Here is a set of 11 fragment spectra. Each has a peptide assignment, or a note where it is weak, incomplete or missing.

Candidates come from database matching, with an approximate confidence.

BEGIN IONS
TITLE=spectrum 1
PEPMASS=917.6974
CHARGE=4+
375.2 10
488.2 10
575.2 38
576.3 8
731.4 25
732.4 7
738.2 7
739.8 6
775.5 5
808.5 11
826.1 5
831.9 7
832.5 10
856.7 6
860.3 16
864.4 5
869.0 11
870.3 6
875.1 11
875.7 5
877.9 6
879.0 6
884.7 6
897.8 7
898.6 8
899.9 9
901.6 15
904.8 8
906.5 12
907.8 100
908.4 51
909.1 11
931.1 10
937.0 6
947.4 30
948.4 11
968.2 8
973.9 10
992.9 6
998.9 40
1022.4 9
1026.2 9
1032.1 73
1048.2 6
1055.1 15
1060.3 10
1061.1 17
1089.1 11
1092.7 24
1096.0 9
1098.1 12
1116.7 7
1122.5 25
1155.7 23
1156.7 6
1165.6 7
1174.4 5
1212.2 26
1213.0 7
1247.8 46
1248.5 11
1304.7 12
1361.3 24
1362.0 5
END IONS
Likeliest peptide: [+229.1629]-SLEQYDQVLDGAHGAS[+79.9663]LTDLANLSEGVSLAER
Estimated confidence: about even, 55%
Other candidates: [+229.1629]-SLEQYDQVLDGAHGASLT[+79.9663]DLANLSEGVSLAER [less likely, 25%]; [+229.1629]-S[+79.9663]LEQYDQVLDGAHGASLTDLANLSEGVSLAER [less likely, 15%]
From protein: Epidermal growth factor receptor substrate 15-like 1 (EPS15L1, Q9UBC2); Measured neutral mass: 3666.760 Da
Annotation (first sequence): 375.2 y3 | 488.2 y4 | 575.2 y5 | 576.3 y5 M+1 | 731.4 y7 | 732.4 y7 M+1 | 826.1 y24 3+ | 832.5 b5-H2O | 860.3 y8 | 879.0 y17-H3PO4 2+ | 907.8 b15 2+ or y27-H3PO4 3+ | 947.4 y9 | 998.9 b17-H3PO4 2+ | 1060.3 y10 or y20 2+ | 1089.1 b18-H2O 2+ | 1096.0 y21 2+ | 1098.1 b18 2+ | 1155.7 b19 2+ | 1212.2 b20 2+ | 1247.8 b21 2+ | 1304.7 b22 2+ | 1361.3 b23 2+

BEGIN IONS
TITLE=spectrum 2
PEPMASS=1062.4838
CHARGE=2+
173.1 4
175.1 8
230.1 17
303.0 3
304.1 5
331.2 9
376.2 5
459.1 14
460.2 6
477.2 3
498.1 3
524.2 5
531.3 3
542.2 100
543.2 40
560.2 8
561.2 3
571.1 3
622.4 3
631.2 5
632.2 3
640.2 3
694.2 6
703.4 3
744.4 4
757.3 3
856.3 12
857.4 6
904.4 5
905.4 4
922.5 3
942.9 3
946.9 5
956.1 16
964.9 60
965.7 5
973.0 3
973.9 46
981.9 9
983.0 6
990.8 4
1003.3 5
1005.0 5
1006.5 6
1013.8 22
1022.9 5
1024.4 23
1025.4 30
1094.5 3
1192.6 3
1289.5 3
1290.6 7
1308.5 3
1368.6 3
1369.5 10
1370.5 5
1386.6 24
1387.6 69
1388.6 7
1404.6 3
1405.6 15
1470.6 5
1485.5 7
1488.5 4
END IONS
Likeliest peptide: [+229.1629]-TQT[+79.9663]PPVS[+79.9663]PAPQPTEER
Estimated confidence: almost certain, 98%
Modifications: a TMT 6/10/11-plex tag on the N-terminus, phosphorylation on T3 and phosphorylation on S7; Chemical formula: C82[13C]4H141N22[15N]O35P2; Explained intensity: 53%; Bonds covered: 10 of 15; From protein: Src substrate cortactin (CTTN, Q14247); Measured neutral mass: 2122.953 Da; Residues the ladder does not order: V6-S7, P8-A9, P10-Q11, P12-E14
Annotation: 175.1 y1 | 304.1 y2 | 331.2 b1 | 459.1 b2 | 460.2 b2 M+1 | 542.2 b3-H3PO4 | 543.2 b3-H3PO4 M+1 | 631.2 y5 | 640.2 b3 | 856.3 y7 | 857.4 y7 M+1 | 1006.5 y9-H2O | 1013.8 p-H3PO4 2+ | 1024.4 y9 | 1192.6 y11-H3PO4 | 1289.5 y12-H3PO4 | 1290.6 y11 | 1369.5 y12-H2O | 1386.6 y13-H3PO4 | 1387.6 y12 | 1388.6 y12 M+1

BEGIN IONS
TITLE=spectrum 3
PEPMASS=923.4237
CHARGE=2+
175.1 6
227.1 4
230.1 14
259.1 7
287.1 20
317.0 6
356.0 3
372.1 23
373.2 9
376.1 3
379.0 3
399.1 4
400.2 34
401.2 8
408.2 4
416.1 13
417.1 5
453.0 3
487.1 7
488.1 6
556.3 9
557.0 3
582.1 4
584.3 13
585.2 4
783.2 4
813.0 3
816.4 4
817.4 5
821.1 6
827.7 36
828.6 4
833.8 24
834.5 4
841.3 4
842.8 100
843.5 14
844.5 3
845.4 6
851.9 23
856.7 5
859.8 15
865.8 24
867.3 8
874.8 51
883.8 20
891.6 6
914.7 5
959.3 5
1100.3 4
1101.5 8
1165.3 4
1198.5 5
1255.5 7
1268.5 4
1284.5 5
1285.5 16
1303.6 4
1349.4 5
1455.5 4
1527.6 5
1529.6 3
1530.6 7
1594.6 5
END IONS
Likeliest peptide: [+229.1629]-GLPSPYNM[+15.9949]SS[+79.9663]APGSR
Estimated confidence: more likely than not, 65%
Other candidates: [+229.1629]-GLPSPYNM[+15.9949]S[+79.9663]SAPGSR [less likely, 30%]
From protein: Desmoplakin (DSP, P15924); Measured neutral mass: 1844.833 Da
Annotation (first sequence): 175.1 y1 | 259.1 a1 | 287.1 b1 | 372.1 a2 | 399.1 y4-NH3 | 400.2 b2 | 401.2 b2 M+1 | 416.1 y4 | 487.1 y5 | 556.3 a4 | 584.3 b4 | 585.2 b4 M+1 | 816.4 a6 | 874.8 p-H3PO4 2+ | 1165.3 y10 | 1349.4 y12 | 1527.6 b12

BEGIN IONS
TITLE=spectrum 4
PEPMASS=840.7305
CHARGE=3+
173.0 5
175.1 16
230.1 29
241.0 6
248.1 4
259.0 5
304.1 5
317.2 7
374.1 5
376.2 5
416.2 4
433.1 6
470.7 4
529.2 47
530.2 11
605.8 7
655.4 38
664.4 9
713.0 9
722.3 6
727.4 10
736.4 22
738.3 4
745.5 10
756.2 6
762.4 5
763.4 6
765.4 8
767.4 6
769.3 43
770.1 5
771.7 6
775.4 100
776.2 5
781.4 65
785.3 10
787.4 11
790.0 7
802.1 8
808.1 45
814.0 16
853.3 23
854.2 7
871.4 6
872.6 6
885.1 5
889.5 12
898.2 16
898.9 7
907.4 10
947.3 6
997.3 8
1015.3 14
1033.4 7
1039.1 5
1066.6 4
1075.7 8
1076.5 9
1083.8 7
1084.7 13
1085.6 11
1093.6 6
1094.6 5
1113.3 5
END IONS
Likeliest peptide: [+229.1629]-SGS[+79.9663]SQELDVK[+229.1629]PSAS[+79.9663]PQER
Estimated confidence: more likely than not, 65%
Other candidates: [+229.1629]-SGSS[+79.9663]QELDVK[+229.1629]PSAS[+79.9663]PQER [less likely, 25%]
From protein: Serine/arginine repetitive matrix protein 2 (SRRM2, Q9UQ35); Measured neutral mass: 2519.170 Da
Annotation (first sequence): 175.1 y1 | 304.1 y2 | 317.2 b1 | 374.1 b2 | 529.2 y4 | 605.8 y9-H3PO4 2+ | 713.0 y11-H3PO4 2+ | 736.4 b10-H3PO4 2+ | 738.3 b5-H2O | 767.4 y6 | 769.3 y12-H3PO4 2+ | 785.3 b11-H3PO4 2+ or b10 2+ | 787.4 b6-H3PO4 | 808.1 p-H3PO4 3+ | 853.3 y8-H3PO4 | 898.2 y14-H3PO4 2+ | 1015.3 b8-H3PO4

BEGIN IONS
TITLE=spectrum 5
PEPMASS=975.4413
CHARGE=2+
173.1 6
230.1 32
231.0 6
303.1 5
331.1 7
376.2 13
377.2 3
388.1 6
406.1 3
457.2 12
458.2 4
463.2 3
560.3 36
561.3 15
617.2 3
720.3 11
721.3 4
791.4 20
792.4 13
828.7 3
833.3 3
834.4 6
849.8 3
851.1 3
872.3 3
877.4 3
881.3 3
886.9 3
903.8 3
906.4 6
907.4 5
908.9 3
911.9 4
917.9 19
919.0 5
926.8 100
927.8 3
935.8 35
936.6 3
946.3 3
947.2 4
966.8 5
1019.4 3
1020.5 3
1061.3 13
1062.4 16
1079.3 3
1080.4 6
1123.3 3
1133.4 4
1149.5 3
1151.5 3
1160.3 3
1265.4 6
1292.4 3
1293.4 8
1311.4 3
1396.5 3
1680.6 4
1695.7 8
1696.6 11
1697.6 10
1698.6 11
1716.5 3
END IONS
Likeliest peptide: [+229.1629]-TGS[+79.9663]C[+57.0215]SELDAC[+57.0215]PSK[+229.1629]
Estimated confidence: about even, 60%
Other candidates: [+229.1629]-TGSC[+57.0215]S[+79.9663]ELDAC[+57.0215]PSK[+229.1629] [about even, 40%]
From protein: Kinesin-like protein KIF13A (KIF13A, Q9H1H9); Measured neutral mass: 1948.868 Da
Annotation (first sequence): 303.1 a1 | 331.1 b1 | 376.2 y1 | 377.2 y1 M+1 | 388.1 b2 | 457.2 b3-H3PO4 | 458.2 b3-H3PO4 M+1 | 463.2 y2 | 560.3 y3 | 561.3 y3 M+1 | 617.2 b4-H3PO4 | 720.3 y4 | 721.3 y4 M+1 | 791.4 y5 | 833.3 b6-H3PO4 | 906.4 y6 | 926.8 p-H3PO4 2+ | 946.3 b7-H3PO4 | 1019.4 y7 | 1061.3 b8-H3PO4 | 1292.4 b10-H3PO4

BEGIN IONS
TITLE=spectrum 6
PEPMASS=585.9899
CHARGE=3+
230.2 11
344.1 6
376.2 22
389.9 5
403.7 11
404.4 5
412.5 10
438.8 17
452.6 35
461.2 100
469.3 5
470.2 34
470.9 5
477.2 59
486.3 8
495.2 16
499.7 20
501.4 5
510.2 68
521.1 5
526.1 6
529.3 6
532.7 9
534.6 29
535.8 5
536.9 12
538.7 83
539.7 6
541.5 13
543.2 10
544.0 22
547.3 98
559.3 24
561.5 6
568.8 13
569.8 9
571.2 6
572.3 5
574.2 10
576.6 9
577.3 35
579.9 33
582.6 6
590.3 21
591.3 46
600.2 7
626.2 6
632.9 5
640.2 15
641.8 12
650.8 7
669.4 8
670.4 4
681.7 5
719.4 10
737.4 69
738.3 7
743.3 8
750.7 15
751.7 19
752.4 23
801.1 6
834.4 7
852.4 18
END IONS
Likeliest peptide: [+229.1629]-RTS[+79.9663]IHDFLTK[+229.1629]
Estimated confidence: more likely than not, 70%
Other candidates: [+229.1629]-RT[+79.9663]SIHDFLTK[+229.1629] [less likely, 25%]
From protein: Girdin (CCDC88A, Q3V6T2); Measured neutral mass: 1754.948 Da
Annotation (first sequence): 376.2 y1 | 403.7 b5-H3PO4 2+ | 452.6 b5 2+ | 461.2 b6-H3PO4 2+ or b9 3+ | 469.3 b2-H2O | 470.2 b2-NH3 | 477.2 y2 | 495.2 y6 2+ | 510.2 b6 2+ | 534.6 b7-H3PO4 2+ | 579.9 p-H2O 3+ | 590.3 y3 | 591.3 b8-H3PO4 2+ | 640.2 b8 2+ | 641.8 b9-H3PO4 2+ | 669.4 b4-H3PO4 | 670.4 b4-H3PO4 M+1 | 719.4 y4-H2O | 737.4 y4 | 738.3 y4 M+1 | 834.4 y5-H2O | 852.4 y5

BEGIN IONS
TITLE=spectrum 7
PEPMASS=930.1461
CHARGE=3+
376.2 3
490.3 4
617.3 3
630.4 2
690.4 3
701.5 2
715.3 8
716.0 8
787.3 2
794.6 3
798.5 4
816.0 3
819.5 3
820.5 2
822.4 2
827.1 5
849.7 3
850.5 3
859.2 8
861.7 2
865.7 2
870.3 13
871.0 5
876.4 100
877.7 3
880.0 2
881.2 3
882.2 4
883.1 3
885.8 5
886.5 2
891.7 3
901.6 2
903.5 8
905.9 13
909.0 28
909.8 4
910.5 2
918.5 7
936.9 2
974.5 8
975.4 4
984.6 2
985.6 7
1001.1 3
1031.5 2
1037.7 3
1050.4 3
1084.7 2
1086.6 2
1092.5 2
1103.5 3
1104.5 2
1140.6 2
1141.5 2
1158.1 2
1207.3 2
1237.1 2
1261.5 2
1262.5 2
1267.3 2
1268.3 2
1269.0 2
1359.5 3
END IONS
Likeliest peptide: no confident match
Measured neutral mass: 2787.416 Da

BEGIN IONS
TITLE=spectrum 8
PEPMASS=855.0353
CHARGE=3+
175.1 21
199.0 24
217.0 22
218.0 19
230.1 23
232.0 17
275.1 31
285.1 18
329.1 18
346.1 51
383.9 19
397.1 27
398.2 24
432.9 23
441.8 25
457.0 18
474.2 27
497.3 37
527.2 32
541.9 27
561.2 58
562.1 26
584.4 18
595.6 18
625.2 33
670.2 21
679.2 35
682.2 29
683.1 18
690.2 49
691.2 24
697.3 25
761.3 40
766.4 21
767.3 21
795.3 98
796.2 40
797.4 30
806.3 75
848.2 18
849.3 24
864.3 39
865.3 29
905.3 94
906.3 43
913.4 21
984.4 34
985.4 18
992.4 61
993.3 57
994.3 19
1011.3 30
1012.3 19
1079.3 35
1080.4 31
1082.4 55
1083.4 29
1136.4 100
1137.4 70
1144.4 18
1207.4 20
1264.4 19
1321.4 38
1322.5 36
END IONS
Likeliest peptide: [+229.1629]-S[+79.9663]LDGLSEAC[+57.0215]GGAGSSGSAESGAGGGR
Estimated confidence: almost certain, 99%
Modifications: a TMT 6/10/11-plex tag on the N-terminus, phosphorylation on S1 and carbamidomethylation on C9; Chemical formula: C93[13C]4H161N31[15N]O45PS; Explained intensity: 70%; Bonds covered: 22 of 25; From protein: BLOC-1-related complex subunit 6 (BORCS6, Q96GS4); Measured neutral mass: 2562.084 Da; Residues the ladder does not order: L2-D3, G21-A22
Annotation: 175.1 y1 | 199.0 b1 2+ | 232.0 y2 | 329.1 y4-NH3 | 346.1 y4 | 397.1 b1 | 441.8 b6 2+ | 457.0 y6-NH3 or b7-H3PO4 2+ | 474.2 y6 | 527.2 b3-H3PO4 | 561.2 y7 | 562.1 y7 M+1 | 625.2 b3 | 682.2 b4 | 690.2 y8 | 691.2 y8 M+1 | 697.3 b5-H3PO4 | 761.3 y9 | 767.3 a5 | 795.3 b5 | 796.2 b5 M+1 | 848.2 y10 | 864.3 b6-H2O | 905.3 y11 | 906.3 y11 M+1 | 913.4 b7-H3PO4 | 984.4 b8-H3PO4 | 985.4 b8-H3PO4 M+1 | 992.4 y12 | 1011.3 b7 | 1012.3 b7 M+1 | 1079.3 y13 | 1082.4 b8 | 1083.4 b8 M+1 | 1136.4 y14 | 1137.4 y14 M+1 | 1144.4 b9-H3PO4 | 1207.4 y15 | 1264.4 y16 | 1321.4 y17 | 1322.5 y17 M+1

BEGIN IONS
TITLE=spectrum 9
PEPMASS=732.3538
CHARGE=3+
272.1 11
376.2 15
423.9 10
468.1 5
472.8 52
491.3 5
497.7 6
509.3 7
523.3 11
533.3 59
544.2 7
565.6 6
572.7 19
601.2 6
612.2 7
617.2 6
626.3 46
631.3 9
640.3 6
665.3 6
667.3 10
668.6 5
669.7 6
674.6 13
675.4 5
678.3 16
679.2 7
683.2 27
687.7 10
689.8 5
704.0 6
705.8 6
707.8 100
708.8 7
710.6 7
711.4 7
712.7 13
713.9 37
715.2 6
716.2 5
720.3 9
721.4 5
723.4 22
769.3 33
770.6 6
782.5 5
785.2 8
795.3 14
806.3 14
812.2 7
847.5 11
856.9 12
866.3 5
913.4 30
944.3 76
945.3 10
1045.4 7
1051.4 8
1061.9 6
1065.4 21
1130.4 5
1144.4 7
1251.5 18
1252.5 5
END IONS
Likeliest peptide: no reliable match
Measured neutral mass: 2194.040 Da

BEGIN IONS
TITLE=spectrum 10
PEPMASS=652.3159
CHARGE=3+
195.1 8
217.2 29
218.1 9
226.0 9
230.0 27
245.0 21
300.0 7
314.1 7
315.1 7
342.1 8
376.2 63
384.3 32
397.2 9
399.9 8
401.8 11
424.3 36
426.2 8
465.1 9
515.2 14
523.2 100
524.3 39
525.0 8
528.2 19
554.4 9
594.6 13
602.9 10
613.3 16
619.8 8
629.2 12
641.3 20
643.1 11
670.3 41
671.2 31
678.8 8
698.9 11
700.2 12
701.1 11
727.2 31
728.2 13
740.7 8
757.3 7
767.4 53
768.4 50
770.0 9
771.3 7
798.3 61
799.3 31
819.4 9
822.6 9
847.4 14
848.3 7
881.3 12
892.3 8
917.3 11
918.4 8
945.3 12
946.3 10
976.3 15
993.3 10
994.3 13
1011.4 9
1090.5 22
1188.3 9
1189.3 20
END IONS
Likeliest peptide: [+229.1629]-S[+79.9663]TDNAFENPFFK[+229.1629]
Estimated confidence: more likely than not, 75%
Other candidates: [+229.1629]-ST[+79.9663]DNAFENPFFK[+229.1629] [less likely, 20%]
From protein: Disabled homolog 2 (DAB2, P98082); Measured neutral mass: 1953.926 Da
Annotation (first sequence): 315.1 b4-H3PO4 2+ | 376.2 y1 | 384.3 y4 2+ | 397.2 b1 | 424.3 b6-H3PO4 2+ | 515.2 b3-H3PO4 | 523.2 y2 | 524.3 y2 M+1 | 594.6 b8 2+ or b9-H3PO4 2+ | 613.3 b3 | 619.8 p-H3PO4 3+ | 629.2 b4-H3PO4 | 643.1 b9 2+ | 670.3 y3 | 727.2 b4 | 728.2 b4 M+1 | 767.4 y4 | 798.3 b5 | 799.3 b5 M+1 | 847.4 b6-H3PO4 | 848.3 b6-H3PO4 M+1 | 881.3 y5 | 945.3 b6 | 1090.5 b8-H3PO4 | 1188.3 b8

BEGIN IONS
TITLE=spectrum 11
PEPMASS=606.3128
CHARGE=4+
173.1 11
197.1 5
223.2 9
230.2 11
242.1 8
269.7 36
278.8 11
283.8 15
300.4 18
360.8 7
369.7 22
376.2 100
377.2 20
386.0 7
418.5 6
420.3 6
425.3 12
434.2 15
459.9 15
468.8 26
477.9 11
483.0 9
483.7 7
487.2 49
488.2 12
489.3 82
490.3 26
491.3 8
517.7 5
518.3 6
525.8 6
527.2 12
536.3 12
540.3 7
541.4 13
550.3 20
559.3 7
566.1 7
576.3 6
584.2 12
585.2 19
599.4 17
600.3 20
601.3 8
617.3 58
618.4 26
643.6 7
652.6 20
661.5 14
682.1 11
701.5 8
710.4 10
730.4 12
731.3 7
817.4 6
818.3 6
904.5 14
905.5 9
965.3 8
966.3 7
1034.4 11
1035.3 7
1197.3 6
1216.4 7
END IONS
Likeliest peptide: [+229.1629]-S[+79.9663]STPPGESYFGVSSLQLK[+229.1629]
Estimated confidence: about even, 40%
Other candidates: [+229.1629]-SS[+79.9663]TPPGESYFGVSSLQLK[+229.1629] [less likely, 35%]; [+229.1629]-SST[+79.9663]PPGESYFGVSSLQLK[+229.1629] [less likely, 20%]
From protein: Serine/arginine repetitive matrix protein 2 (SRRM2, Q9UQ35); Measured neutral mass: 2421.222 Da
Annotation (first sequence): 376.2 y1 | 377.2 y1 M+1 | 487.2 b3-H3PO4 | 488.2 b3-H3PO4 M+1 | 489.3 y2 | 490.3 y2 M+1 | 559.3 b9-H3PO4 2+ | 584.2 b4-H3PO4 | 585.2 b3 | 599.4 b9-H2O 2+ or y3-H2O | 600.3 y3-NH3 | 601.3 y3-NH3 M+1 | 617.3 y3 | 618.4 y3 M+1 | 661.5 b11-H3PO4 2+ | 682.1 b4 or b10 2+ | 710.4 b11 2+ | 730.4 y4 | 731.3 y4 M+1 | 817.4 y5 | 904.5 y6 | 905.5 y6 M+1 | 965.3 b7 | 1034.4 b8-H2O | 1035.3 b8-H2O M+1

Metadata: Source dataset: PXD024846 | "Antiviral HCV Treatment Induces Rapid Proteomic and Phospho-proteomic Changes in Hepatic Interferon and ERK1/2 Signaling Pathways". The sample comes from Homo sapiens. Analysis was carried out on Orbitrap Fusion. Fragments were measured at unit resolution, so match them within 0.5 m/z.